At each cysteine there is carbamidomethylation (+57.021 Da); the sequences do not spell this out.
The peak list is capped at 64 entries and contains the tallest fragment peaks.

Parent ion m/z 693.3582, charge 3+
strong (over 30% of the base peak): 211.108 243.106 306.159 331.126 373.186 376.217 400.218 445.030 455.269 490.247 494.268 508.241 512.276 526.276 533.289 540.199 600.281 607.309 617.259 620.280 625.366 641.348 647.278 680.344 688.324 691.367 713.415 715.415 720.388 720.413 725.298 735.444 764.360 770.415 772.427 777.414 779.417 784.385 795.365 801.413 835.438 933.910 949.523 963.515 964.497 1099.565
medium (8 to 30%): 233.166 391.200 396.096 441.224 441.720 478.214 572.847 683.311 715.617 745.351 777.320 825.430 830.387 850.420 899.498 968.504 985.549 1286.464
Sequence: ILGGNGLVDEFWGLVDVM(+15.99)K 99%
Mods: oxidation on M18
Chemical formula: C95H148N22O28S
Intensity explained: 22%
Bonds covered: 7 of 18
Order not shown by the fragments: I1-G6, V8-E10, F11-W12, D16-K19
Explained peaks:
ion	m/z
y7	777.414
y4	508.241
y6	720.388
b6-H2O	494.268
y5	607.309
b7	625.366
y7-CH4SO	713.415
b6	512.276
y8-CH4SO	899.498
b10	968.504

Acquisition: Sample origin: Arabidopsis thaliana. Sample conditions: extract: IgG bead affinity purification, in-gel tryptic digest. The protease here was trypsin. Instrument for these spectra: maXis.